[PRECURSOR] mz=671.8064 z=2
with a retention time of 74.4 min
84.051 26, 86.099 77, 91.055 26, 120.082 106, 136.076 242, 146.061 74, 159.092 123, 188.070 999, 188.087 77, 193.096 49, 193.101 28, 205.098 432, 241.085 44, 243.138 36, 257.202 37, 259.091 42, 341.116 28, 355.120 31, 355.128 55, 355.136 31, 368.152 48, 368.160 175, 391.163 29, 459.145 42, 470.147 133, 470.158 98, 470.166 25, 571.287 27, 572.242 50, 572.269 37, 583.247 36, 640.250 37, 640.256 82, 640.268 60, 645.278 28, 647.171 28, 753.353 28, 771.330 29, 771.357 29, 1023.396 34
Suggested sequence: EENDLGLFGYW
Chance of being right: 0.90
Elemental formula: C63H83N13O20
Monoisotopic mass: 1341.5877 Da
Precursor error: +7.8 ppm
Bond coverage: 4 of 10
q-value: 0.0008
Taxon: Homo sapiens
Observed mass: 1341.598 Da
Ion assignments:
y1 205.098
y2 368.160
y4 572.242
b2 259.091
b7 771.357
b2-18 241.085
b3-18 355.128
b4-18 470.147
b5-18 583.247
b6-18 640.256
b7-18 753.353
immonium L/I 86.099
immonium F 120.082
immonium Y 136.076
immonium W 159.092

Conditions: The sample is from Homo sapiens. Sample conditions: strain: LCL 721.220; material: B-lymphoblast cell line; genotype: HLA-B*44:02 with tapasin; extract: MHC class I immunoaffinity purified peptides, acid eluted; fraction: 7. The peptides were not produced by a protease digestion step. Mass spectrometer: TripleTOF 5600.